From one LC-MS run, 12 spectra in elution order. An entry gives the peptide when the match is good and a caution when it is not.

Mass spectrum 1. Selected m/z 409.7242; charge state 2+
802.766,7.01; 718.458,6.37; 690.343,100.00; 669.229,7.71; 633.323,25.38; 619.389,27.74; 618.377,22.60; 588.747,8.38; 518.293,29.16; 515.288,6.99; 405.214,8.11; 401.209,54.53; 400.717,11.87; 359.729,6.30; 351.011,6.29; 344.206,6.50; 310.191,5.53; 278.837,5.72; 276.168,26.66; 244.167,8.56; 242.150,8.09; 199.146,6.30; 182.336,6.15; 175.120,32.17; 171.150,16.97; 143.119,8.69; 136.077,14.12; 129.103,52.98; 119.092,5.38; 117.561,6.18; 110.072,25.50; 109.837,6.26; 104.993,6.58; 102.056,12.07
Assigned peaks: 175.120 [y1] | 276.168 [y2] | 405.214 [y3] | 690.343 [y6] | 400.717 [precursor-H2O^2] | 401.209 [precursor-NH3^2] | 102.056 [imm E]
Assignment: KAVDETR, probability 0.65

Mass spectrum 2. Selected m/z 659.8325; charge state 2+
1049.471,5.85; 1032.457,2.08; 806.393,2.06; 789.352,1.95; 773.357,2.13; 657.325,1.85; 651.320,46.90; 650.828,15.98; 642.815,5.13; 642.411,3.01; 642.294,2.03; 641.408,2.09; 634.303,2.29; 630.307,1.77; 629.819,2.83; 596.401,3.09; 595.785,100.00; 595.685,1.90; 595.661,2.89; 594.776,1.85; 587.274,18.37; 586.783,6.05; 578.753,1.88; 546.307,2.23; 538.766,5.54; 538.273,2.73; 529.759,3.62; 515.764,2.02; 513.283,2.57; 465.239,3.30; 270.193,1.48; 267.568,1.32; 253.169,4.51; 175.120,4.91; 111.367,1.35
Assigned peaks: 546.307 [y4] | 806.393 [y6] | 1049.471 [y8] | 270.193 [b2] | 513.283 [b4] | 773.357 [b6] | 465.239 [b7^2] | 529.759 [b8^2] | 586.783 [b9^2] | 657.325 [y5-H2O] | 789.352 [y6-NH3] | 1032.457 [y8-NH3] | 594.776 [y9-NH3^2] | 253.169 [b2-NH3] | 650.828 [precursor-H2O^2] | 651.320 [precursor-NH3^2]
Assignment: LRNEMERENK, probability 0.90
Modified residues: none
Theoretical neutral mass: 1317.6459 Da
Explained intensity: 39%
Bonds covered: 6 of 9
From protein: Ribonuclease Y (rny, A0A1M6B8V6)

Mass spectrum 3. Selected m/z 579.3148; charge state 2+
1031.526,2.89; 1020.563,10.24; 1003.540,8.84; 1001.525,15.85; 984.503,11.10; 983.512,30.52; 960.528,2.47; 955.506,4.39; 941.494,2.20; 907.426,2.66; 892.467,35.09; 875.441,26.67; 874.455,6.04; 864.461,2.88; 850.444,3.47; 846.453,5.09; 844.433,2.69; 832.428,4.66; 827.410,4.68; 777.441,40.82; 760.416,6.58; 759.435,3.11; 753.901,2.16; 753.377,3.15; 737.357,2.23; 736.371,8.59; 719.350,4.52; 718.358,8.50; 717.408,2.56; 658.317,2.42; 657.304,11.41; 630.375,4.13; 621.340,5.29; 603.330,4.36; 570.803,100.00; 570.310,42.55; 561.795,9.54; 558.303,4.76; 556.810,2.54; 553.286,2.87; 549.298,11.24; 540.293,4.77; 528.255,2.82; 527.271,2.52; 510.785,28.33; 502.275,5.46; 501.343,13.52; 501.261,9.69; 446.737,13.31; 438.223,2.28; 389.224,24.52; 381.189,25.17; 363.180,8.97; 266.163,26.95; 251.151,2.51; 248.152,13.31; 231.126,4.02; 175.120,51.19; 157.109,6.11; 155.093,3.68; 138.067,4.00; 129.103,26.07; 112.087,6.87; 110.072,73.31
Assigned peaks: nothing assigned
Assignment: no reliable match

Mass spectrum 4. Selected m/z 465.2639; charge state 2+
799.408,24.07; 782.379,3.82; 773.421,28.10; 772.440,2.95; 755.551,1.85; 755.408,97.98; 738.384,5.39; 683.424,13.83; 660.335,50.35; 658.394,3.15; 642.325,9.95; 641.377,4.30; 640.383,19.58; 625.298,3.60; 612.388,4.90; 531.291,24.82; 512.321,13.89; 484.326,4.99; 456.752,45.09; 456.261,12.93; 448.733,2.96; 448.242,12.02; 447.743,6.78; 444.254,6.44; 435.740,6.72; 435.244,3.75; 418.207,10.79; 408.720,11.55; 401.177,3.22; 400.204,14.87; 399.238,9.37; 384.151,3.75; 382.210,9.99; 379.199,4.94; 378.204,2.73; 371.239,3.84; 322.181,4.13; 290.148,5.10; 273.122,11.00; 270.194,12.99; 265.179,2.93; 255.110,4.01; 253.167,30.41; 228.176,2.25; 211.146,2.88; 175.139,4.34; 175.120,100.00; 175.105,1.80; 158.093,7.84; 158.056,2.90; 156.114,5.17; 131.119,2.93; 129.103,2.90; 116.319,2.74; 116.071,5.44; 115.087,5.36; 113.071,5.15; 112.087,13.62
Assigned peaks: 175.120 [y1] | 290.148 [y2] | 418.207 [y3] | 531.291 [y4] | 660.335 [y5] | 408.720 [y6^2] | 270.194 [b2] | 399.238 [b3] | 512.321 [b4] | 640.383 [b5] | 755.408 [b6] | 378.204 [b6^2] | 158.093 [y1-NH3] | 273.122 [y2-NH3] | 401.177 [y3-NH3] | 642.325 [y5-H2O] | 799.408 [y6-NH3] | 400.204 [y6-NH3^2] | 253.167 [b2-NH3] | 382.210 [b3-NH3] | 738.384 [b6-NH3] | 371.239 [a3] | 484.326 [a4] | 612.388 [a5] | 456.261 [precursor-H2O^2] | 456.752 [precursor-NH3^2] | 112.087 [imm R-NH3]
Assignment: LRELQDR, probability 0.95
Modified residues: none
Theoretical neutral mass: 928.5090 Da
Explained intensity: 77%
Bonds covered: 6 of 6
From protein: Aminodeoxyfutalosine synthase (mqnE, A0A1M6J679)

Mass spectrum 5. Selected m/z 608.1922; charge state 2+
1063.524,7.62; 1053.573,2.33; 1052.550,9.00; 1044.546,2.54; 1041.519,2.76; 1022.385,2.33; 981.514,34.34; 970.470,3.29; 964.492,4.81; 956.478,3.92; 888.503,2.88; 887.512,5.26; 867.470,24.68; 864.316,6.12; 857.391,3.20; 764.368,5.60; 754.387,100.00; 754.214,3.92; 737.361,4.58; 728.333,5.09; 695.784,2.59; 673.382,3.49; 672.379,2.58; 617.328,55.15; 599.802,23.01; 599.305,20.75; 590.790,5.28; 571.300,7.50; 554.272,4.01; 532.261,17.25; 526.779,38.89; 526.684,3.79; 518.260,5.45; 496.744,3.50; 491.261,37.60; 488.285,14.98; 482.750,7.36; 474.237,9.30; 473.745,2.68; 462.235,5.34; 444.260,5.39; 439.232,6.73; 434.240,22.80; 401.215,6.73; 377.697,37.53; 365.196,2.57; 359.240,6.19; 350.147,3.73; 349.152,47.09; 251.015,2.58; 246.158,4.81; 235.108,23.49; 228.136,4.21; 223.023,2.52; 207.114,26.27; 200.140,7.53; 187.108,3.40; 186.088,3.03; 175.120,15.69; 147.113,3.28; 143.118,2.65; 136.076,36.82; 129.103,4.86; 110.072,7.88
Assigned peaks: nothing assigned
Assignment: no reliable match
A peptide near this m/z would explain some peaks: YANLHEEIAR, 2+, precursor 608.31. Ions: 175.120 [y1] | 235.108 [b2] | 246.158 [y2] | 349.152 [b3] | 359.240 [y3] | 462.235 [b4] | 488.285 [y4] | 617.328 [y5] | 728.333 [b6] | 754.387 [y6] | 867.470 [y7] | 981.514 [y8] | 1052.550 [y9]

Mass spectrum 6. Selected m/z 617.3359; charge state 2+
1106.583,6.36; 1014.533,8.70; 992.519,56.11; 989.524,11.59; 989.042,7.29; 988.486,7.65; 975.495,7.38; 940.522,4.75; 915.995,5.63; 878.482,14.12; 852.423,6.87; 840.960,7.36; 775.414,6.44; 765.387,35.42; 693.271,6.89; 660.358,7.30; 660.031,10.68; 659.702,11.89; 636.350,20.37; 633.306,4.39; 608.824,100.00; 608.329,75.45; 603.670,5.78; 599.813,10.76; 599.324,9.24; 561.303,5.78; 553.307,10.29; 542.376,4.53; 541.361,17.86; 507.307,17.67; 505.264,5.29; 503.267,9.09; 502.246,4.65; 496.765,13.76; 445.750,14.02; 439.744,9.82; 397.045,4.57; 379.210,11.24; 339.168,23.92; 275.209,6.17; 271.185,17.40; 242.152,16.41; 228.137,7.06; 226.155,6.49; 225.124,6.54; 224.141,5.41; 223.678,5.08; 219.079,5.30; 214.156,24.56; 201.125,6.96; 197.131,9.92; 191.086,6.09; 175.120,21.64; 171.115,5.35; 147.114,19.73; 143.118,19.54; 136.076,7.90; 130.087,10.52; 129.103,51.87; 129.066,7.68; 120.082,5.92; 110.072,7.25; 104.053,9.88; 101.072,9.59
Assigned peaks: nothing assigned
Assignment: unknown

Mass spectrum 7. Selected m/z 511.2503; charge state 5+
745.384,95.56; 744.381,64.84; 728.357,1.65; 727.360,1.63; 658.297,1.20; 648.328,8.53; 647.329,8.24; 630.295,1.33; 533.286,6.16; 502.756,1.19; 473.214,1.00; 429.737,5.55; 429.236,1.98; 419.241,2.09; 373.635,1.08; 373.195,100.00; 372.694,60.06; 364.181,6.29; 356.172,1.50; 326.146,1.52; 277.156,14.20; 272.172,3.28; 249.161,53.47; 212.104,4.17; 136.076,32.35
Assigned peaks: nothing assigned
Assignment: none found

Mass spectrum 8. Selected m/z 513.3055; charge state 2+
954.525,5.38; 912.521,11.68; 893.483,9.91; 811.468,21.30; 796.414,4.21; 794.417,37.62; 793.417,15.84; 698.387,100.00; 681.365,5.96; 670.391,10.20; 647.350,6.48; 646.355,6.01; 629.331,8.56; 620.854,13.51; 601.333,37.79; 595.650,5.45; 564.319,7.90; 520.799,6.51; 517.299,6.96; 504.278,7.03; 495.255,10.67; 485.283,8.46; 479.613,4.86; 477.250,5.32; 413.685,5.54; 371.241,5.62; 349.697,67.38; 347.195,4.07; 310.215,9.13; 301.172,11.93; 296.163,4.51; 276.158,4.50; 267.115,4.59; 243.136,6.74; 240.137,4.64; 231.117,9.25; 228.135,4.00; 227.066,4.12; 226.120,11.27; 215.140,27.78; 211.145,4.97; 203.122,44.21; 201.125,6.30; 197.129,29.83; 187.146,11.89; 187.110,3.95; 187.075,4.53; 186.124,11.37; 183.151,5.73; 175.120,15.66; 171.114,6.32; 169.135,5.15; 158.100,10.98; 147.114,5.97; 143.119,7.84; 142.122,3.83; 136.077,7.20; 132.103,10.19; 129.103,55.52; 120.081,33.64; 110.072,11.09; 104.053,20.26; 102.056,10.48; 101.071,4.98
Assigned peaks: 175.120 [y1] | 504.278 [y4] | 601.333 [y5] | 301.172 [y5^2] | 698.387 [y6] | 349.697 [y6^2] | 811.468 [y7] | 912.521 [y8] | 215.140 [b2] | 681.365 [y6-NH3] | 197.129 [b2-H2O] | 310.215 [b3-H2O] | 187.146 [a2] | 183.151 [internal LP-CO] | 201.125 [internal LS] | 211.145 [internal LP] | 102.056 [imm E]
Assignment: ITLPPLSER, probability 0.98
Modified residues: none
Theoretical neutral mass: 1024.5917 Da
Explained intensity: 44%
Bonds covered: 6 of 8
From protein: PAS domain S-box-containing protein (SAMN02745219_02670, A0A1M6JQM9)

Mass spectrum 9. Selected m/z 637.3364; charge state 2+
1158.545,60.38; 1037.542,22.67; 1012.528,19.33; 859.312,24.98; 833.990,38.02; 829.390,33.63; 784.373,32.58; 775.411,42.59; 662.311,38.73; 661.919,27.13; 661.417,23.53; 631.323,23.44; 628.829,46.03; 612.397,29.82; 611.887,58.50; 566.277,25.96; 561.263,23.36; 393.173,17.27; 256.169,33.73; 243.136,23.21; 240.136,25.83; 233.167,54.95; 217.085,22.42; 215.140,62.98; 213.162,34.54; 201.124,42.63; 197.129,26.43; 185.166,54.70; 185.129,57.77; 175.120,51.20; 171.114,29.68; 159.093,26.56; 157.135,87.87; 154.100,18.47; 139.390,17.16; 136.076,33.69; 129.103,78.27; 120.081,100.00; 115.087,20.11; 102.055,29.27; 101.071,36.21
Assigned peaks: nothing assigned
Assignment: no reliable match

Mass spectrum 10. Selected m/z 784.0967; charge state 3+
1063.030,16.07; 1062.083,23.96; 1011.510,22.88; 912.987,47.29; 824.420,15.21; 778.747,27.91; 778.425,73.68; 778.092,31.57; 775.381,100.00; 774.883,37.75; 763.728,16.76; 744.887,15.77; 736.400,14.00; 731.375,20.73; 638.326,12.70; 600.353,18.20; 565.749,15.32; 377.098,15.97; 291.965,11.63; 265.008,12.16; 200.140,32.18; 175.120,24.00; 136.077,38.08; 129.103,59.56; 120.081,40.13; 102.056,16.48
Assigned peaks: nothing assigned
Assignment: not identified

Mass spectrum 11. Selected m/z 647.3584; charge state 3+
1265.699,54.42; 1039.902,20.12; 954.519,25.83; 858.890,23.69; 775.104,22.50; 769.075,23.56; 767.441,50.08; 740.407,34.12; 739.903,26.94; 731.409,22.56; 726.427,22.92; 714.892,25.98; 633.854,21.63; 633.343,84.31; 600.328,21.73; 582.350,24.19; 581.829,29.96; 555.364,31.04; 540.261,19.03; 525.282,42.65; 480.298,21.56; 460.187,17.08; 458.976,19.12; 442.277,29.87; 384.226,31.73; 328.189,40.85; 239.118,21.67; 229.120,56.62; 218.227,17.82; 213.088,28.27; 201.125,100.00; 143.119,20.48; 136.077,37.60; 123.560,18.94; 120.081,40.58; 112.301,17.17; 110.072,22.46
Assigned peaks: 480.298 [y4] | 726.427 [y6] | 1265.699 [y11] | 633.343 [y11^2] | 714.892 [y12^2] | 229.120 [b2] | 328.189 [b3] | 201.125 [a2] | 213.088 [internal PD] | 110.072 [imm H] | 120.081 [imm F] | 136.077 [imm Y]
Assignment: DIVALYPDVEVVFPVHK, probability 0.90
Modified residues: none
Theoretical neutral mass: 1939.0455 Da
Explained intensity: 46%
Bonds covered: 6 of 16
From protein: UDP-N-acetylglucosamine 2-epimerase (non-hydrolyzing) (SAMN02745219_02058, A0A1M6HN96)

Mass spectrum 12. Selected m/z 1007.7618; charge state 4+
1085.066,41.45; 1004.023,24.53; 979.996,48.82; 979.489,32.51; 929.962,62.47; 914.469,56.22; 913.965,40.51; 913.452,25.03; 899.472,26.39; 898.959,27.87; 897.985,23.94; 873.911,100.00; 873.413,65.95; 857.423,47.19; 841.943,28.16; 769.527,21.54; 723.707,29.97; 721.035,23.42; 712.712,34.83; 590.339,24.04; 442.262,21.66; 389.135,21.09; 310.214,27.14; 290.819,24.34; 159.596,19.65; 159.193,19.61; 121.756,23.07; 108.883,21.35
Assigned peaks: nothing assigned
Assignment: no reliable match

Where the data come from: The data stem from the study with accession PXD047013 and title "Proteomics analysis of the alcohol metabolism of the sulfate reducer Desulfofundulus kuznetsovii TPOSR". This one is from Desulfofundulus sp. TPOSR. Conditions of this sample: strain: TPOSR (DSM 110707); genome: GCF_011393055.1; material: cells; treatment: lactate (20 mM) as electron donor; time: mid-exponential phase. Proteolytic enzyme: trypsin. Fragment spectra were generated by HCD and measured on Orbitrap Exploris 480.